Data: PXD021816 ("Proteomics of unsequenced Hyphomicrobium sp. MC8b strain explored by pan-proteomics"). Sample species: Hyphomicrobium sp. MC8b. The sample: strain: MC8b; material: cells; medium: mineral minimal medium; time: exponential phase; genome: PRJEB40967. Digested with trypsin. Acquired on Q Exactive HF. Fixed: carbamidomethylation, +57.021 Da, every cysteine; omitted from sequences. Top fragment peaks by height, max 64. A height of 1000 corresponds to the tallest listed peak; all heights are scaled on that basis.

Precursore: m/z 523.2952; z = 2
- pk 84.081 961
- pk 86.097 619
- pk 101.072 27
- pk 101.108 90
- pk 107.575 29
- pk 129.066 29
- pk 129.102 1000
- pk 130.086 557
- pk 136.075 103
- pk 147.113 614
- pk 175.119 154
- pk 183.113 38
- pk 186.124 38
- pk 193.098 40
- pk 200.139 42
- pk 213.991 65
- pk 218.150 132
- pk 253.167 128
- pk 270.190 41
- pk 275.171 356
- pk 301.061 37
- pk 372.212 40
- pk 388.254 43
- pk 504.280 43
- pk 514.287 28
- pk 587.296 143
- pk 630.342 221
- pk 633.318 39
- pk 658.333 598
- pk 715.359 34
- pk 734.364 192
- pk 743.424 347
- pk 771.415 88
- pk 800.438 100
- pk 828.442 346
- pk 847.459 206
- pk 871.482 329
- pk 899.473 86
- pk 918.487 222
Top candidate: LREGMAIGAK, 99%
Chemical formula: C44H80N14O13S; Mass error: +0.8 ppm; Share of listed intensity explained: 84%; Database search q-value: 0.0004; Observed mass: 1044.576 Da
Labelled peaks: 84.08 is Imm-K-NH3; 86.10 is Imm-L/I; 101.07 is int. GA-CO; 101.11 is Imm-K; 129.07 is int. GA; 129.10 is y1-H2O; 130.09 is y1-NH3; 147.11 is y1; 200.14 is y2-H2O; 218.15 is y2; 253.17 is b2-NH3; 270.19 is b2; 275.17 is y3; 388.25 is y4; 514.29 is prec-H2O 2+; 587.30 is b5; 630.34 is a6; 658.33 is b6; 743.42 is a7; 771.42 is b7; 800.44 is a8; 828.44 is b8; 871.48 is a9; 899.47 is b9